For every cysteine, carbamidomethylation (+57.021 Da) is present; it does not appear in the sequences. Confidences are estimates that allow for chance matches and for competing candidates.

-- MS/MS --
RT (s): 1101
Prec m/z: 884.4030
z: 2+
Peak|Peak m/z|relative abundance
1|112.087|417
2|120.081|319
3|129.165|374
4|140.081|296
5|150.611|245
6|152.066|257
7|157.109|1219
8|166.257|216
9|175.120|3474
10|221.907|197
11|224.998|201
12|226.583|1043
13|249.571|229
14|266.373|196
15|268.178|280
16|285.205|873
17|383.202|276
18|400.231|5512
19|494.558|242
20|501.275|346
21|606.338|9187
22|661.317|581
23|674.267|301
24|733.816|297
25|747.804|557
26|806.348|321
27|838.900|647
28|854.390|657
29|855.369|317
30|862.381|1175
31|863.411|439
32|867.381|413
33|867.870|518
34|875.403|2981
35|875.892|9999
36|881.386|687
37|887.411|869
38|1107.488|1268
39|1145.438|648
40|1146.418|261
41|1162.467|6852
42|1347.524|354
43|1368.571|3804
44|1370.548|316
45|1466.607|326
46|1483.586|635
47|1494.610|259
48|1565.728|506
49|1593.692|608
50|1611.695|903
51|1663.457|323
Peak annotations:
- 112.087: R-17 immonium
- 120.081: F immonium
- 157.109: y1-18
- 175.120: y1
- 268.178: b2-17
- 285.205: b2
- 383.202: b3-17
- 400.231: b3
- 501.275: b4
- 606.338: y6
- 661.317: b5
- 674.267: b12(2+)
- 747.804: b13(2+)
- 806.348: y14(2+)
- 875.403: parent-18(2+)
- 875.892: parent-17(2+)
- 881.386: y8
- 887.411: b7
- 1107.488: y10
- 1145.438: b9-17
- 1162.467: b9
- 1347.524: b12
- 1368.571: y12
- 1483.586: y13
- 1494.610: b13
- 1593.692: b14
- 1611.695: y14
Candidate: RKDTCPECDGAGFVR (0.99)
Modifications: only the fixed ones | Mass error: +4.9 ppm | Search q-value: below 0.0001 | Stretches of unproven order: P6-E7, C8-D9, G10-G12

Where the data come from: The sample under study is from Arabidopsis thaliana. Sample conditions: strain: Col-0; genotype: wild type; treatment: 15N metabolic labelling. Protease: trypsin. Mass spectrometer Orbitrap Exploris 240, fragmentation HCD.